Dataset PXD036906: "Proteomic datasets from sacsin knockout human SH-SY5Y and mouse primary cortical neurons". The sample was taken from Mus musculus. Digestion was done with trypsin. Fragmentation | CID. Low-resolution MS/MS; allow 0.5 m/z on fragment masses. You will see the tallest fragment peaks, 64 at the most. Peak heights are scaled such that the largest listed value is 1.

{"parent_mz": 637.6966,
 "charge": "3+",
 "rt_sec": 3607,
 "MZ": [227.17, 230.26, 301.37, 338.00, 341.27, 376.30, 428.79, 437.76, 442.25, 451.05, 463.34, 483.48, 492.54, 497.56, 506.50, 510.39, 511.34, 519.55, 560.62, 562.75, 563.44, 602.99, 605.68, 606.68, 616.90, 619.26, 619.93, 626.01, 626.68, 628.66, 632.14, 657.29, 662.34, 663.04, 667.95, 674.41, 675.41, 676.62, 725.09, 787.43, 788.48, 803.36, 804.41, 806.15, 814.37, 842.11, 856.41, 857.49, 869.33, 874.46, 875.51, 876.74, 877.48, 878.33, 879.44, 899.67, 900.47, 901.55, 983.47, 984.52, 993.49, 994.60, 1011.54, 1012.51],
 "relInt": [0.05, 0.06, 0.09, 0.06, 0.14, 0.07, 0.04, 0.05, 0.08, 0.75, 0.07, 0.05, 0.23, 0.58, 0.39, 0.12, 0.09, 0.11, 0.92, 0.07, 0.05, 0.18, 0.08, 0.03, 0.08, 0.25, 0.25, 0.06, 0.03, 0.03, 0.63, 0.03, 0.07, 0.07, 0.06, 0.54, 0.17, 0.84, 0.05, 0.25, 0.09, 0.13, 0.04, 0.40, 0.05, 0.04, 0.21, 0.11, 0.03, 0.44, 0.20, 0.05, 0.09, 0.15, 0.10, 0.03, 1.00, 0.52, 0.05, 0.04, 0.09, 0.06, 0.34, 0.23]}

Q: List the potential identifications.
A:
1. (+229.16)-APIYISHPENPSK(+229.16)	99%

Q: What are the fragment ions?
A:
376.30 → y1
428.79 → b6-H2O^2
437.76 → b6^2
451.05 → y6^2
463.34 → y2
506.50 → b7^2
510.39 → y7-H2O^2
519.55 → y7^2
562.75 → y8^2
619.26 → y9^2 or b9^2
674.41 → y4 or b4
676.62 → b10^2
725.09 → b11^2
787.43 → b5
788.48 → b5+i
803.36 → y5
804.41 → y5+i
806.15 → y12^2
874.46 → b6
875.51 → b6+i
900.47 → y6
901.55 → y6+i
993.49 → b7-H2O
994.60 → b7-H2O+i
1011.54 → b7
1012.51 → b7+i

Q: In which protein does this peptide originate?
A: Calmodulin-regulated spectrin-associated protein 3 (Camsap3, Q80VC9), residues 517 to 529.

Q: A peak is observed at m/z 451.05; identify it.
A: Peak at m/z 451.05, assigned y6^2: the last 6 residues (PENPSK), charge 2+.

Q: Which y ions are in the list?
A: y1, y2, y5, y6, y7, y8 and y12.